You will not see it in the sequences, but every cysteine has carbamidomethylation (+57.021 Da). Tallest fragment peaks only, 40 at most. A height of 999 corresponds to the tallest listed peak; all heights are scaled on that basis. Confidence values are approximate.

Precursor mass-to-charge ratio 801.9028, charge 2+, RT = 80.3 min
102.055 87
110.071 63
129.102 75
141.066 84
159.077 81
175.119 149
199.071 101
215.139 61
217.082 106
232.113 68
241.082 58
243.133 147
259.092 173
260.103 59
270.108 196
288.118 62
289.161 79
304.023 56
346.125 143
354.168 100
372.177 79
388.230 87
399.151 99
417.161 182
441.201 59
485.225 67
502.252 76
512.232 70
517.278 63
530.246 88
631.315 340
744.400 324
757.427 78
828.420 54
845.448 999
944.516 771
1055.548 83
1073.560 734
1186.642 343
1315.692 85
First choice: ASEELEVTINEVNR, 99%
Molecular formula: C66H111N19O27 | Bonds covered: 12 of 13 | Source protein: Flagellar hook-associated protein 1 (flgK, A0AAI8MKI0) | Location: 162-175
Annotation: y1+ (175.12) | y2+ (289.16) | y3+ (388.23) | y4+ (517.28) | y5+ (631.32) | y6+ (744.40) | y7+ (845.45) | y8+ (944.52) | y9+ (1073.56) | y10+ (1186.64) | y11+ (1315.69) | b2+ (159.08) | b3+ (288.12) | b4+ (417.16) | b5+ (530.25) | y7-NH3+ (828.42) | y9-H2O+ (1055.55) | b2-H2O+ (141.07) | b3-H2O+ (270.11) | b4-H2O+ (399.15) | b5-H2O+ (512.23) | a5+ (502.25) | int. SE-H2O (199.07) | int. TI (215.14) | int. SE (217.08) | int. EE-H2O (241.08) | int. EL (243.13) | int. EE (259.09) | int. SEE (346.13) | int. EEL-H2O (354.17) | int. EEL (372.18) | immonium E (102.06)

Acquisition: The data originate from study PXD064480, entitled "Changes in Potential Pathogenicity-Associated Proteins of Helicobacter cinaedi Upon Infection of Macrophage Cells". The sample was prepared from Helicobacter cinaedi CCUG 18818 = ATCC BAA-847. The sample: strain: ATCC BAA-847. Enzymatic digestion was performed using trypsin. Acquisition instrument: Q Exactive HF.